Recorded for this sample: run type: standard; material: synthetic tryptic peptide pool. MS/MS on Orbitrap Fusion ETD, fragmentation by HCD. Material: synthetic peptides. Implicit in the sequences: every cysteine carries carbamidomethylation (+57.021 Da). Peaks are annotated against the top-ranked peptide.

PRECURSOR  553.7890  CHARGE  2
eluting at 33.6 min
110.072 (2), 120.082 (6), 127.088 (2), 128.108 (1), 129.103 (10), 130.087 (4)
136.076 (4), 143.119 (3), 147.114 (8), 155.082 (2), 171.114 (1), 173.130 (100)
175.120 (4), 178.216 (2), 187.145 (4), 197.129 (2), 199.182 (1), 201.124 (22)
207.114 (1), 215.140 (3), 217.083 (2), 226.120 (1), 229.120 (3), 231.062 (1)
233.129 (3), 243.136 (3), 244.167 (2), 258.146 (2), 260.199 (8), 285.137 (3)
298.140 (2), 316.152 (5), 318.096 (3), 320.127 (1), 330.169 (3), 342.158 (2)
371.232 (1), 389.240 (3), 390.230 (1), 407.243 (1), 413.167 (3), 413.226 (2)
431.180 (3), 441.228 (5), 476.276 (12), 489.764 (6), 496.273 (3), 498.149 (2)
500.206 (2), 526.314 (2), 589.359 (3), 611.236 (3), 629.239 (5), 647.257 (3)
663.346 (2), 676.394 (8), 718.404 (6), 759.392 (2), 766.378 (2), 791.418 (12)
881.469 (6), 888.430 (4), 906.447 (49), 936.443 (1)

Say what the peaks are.
m/z 147.114: y1
m/z 260.199: y2
m/z 389.240: y3
m/z 476.276: y4
m/z 589.359: y5
m/z 676.394: y6
m/z 791.418: y7
m/z 906.447: y8
m/z 201.124: b2
m/z 316.152: b3
m/z 431.180: b4
m/z 129.103: y1-H2O
m/z 130.087: y1-NH3
m/z 371.232: y3-H2O
m/z 888.430: y8-H2O
m/z 298.140: b3-H2O
m/z 413.167: b4-H2O
m/z 500.206: b5-H2O
m/z 173.130: a2
m/z 215.140: internal-EI-CO
m/z 217.083: internal-SE
m/z 229.120: internal-LD
m/z 231.062: internal-DD
m/z 243.136: internal-EI
m/z 318.096: internal-DDS
m/z 330.169: internal-ISE

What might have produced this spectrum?
SLDDSISEIK - 99%

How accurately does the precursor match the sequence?
Referenced to the computed m/z of 553.7824, the error is +11.9 ppm.

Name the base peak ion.
m/z 173.130 = a2; the first 2 residues (SL), charge 1+, minus CO.

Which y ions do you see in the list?
y1, y2, y3, y4, y5, y6, y7 and y8.